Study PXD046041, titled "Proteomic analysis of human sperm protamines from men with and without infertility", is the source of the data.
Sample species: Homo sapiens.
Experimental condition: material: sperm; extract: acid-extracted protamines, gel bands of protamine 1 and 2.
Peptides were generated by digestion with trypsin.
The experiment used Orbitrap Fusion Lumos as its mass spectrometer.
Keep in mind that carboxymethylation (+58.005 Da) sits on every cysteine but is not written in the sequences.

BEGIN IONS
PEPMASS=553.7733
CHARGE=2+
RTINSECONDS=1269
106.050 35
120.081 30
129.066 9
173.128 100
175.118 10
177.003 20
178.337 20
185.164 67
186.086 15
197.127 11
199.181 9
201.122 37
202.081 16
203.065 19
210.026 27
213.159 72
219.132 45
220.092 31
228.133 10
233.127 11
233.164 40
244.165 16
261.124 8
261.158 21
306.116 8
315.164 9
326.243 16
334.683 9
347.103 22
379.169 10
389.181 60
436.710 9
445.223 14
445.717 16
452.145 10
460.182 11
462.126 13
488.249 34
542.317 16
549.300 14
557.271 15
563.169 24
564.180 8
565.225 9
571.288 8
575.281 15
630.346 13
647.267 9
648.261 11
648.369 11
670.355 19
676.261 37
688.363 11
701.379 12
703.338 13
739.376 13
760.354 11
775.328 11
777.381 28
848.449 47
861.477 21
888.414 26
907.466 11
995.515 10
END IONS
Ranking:
- IVITDCGQLS (0.99)
Mods: only the fixed ones
Theoretical neutral mass: 1105.5325 Da
Error: -0.4 ppm
Explained intensity: 29%
Bonds covered: 7 of 9
Species: Homo sapiens
Measured neutral mass: 1105.532 Da
Residues whose order the peaks leave open: I1-V2, T4-D5
Fragment annotation: 106.050 [y1], 185.164 [a2], 201.122 [y2-H2O], 213.159 [b2], 219.132 [y2], 326.243 [b3], 347.103 [internal CGQ], 460.182 [internal CGQL], 462.126 [internal DCGQ], 542.317 [b5], 565.225 [y5], 703.338 [b6], 760.354 [b7], 888.414 [b8]